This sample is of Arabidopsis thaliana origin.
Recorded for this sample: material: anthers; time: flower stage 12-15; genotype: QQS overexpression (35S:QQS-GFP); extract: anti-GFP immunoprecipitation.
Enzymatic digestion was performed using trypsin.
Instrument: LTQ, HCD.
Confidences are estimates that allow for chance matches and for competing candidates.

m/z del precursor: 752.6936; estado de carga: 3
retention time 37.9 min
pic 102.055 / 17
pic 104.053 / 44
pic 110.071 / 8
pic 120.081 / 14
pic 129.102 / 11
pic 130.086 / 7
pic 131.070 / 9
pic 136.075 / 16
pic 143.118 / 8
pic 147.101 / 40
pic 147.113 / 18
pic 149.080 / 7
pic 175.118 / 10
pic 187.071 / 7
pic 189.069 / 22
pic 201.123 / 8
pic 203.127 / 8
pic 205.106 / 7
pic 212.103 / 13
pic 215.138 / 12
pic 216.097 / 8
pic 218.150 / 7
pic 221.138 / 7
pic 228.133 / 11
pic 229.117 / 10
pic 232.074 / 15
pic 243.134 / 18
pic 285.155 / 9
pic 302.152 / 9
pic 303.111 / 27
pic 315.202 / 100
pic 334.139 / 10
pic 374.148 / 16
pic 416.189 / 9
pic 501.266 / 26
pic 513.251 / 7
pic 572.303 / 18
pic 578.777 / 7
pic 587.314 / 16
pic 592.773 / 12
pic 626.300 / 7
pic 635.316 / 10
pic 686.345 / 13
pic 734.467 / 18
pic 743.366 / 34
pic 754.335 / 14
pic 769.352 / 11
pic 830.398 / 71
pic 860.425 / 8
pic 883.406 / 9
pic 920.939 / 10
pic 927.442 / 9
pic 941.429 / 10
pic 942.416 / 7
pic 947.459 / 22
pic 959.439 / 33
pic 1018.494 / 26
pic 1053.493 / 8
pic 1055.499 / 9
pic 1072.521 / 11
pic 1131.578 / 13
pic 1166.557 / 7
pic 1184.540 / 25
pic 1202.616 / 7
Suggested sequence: GVASEGDITELPGFEFFPDTK
Probability: 45%
Measured neutral mass: 2255.059 Da
Fragment annotation: y1 = 147.113, y7 = 883.406, y10 = 1184.540, y10^2+ = 592.773, b3 = 228.133, b9 = 830.398, b10 = 959.439, b11 = 1072.521, y1-NH3 = 130.086, y10-H2O = 1166.557, b10-H2O = 941.429, a2 = 129.102, int. PGF = 302.152, int. GFE = 334.139, imm(E) = 102.055, imm(F) = 120.081